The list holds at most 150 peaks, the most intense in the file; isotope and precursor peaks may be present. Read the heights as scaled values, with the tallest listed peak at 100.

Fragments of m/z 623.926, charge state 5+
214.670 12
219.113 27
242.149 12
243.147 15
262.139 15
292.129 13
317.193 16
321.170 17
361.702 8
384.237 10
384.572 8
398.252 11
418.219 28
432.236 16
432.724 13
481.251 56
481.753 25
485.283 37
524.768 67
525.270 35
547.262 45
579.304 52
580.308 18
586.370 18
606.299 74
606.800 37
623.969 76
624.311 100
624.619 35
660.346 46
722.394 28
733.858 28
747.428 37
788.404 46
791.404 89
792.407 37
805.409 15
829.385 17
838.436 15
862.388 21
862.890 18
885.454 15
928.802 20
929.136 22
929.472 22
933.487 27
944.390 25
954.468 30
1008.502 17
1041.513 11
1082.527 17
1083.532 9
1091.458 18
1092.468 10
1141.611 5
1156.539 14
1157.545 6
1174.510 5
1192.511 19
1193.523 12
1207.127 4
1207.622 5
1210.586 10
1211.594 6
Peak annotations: y6+ (722.39), y6++ (361.70), y7+ +Y (885.45), y9+ +QK (1141.61), y20++ (1207.13), y24+++ (928.80), y25^5 +I (580.31), b2+ +FA (219.11), b14-NH3++ (733.86), y24+++ iso1 (929.14), y24+++ iso2 (929.47), y20++ iso1 (1207.62)
Shortlist: {"FAIGSQVSEHSIVQDFTKQKYPEHAIR": "possible"}
Observed mass: 3114.594 Da

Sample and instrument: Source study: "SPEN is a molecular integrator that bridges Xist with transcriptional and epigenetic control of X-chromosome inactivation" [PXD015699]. The sample was taken from Mus musculus. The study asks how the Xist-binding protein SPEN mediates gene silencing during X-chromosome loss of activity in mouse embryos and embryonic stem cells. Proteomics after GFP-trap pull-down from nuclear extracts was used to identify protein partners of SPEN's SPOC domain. Sample details: material: nuclear extract; extract: GFP-trap immunoprecipitate. The protease here was trypsin. Instrument: Q Exactive HF-X; fragmentation: HCD.